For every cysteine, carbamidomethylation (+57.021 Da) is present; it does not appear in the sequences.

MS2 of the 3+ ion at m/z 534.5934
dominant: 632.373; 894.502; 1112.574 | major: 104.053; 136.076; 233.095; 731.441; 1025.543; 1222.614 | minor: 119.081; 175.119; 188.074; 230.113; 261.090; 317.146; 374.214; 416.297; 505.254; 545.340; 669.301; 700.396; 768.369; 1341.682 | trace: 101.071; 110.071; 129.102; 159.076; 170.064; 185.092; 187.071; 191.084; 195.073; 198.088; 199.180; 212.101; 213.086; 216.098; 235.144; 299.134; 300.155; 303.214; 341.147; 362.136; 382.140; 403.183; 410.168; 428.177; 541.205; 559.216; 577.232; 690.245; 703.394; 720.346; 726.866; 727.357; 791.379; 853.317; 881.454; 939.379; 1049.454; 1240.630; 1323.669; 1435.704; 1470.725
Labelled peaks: [(175.12, "y1"), (303.21, "y2"), (416.30, "y3"), (545.34, "y4"), (632.37, "y5"), (731.44, "y6"), (894.50, "y7"), (1025.54, "y8"), (1112.57, "y9"), (1240.63, "y10"), (1341.68, "y11"), (1470.73, "y12"), (261.09, "b2"), (362.14, "b3"), (577.23, "b5"), (1222.61, "y10-H2O"), (1323.67, "y11-H2O"), (726.87, "y12-H2O++"), (727.36, "y12-NH3++"), (559.22, "b5-H2O"), (853.32, "b7-H2O"), (233.10, "a2"), (198.09, "int QS-H2O"), (212.10, "int TQ-H2O"), (216.10, "int QS"), (230.11, "int TQ"), (299.13, "int TQS-H2O"), (317.15, "int TQS"), (382.14, "int SMY"), (101.07, "Q immonium"), (104.05, "M immonium"), (136.08, "Y immonium")]
ID: METQSMYVSELKR
Match confidence: 99%
Competing matches: -
Intensity explained: 75% | Cleavages seen: 12 of 12

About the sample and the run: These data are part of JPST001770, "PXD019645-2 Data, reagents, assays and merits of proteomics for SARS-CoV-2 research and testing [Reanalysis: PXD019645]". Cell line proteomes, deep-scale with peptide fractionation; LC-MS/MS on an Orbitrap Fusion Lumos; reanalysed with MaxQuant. Peptides were produced with trypsin as the protease. Note that the instrument was Orbitrap Fusion Lumos.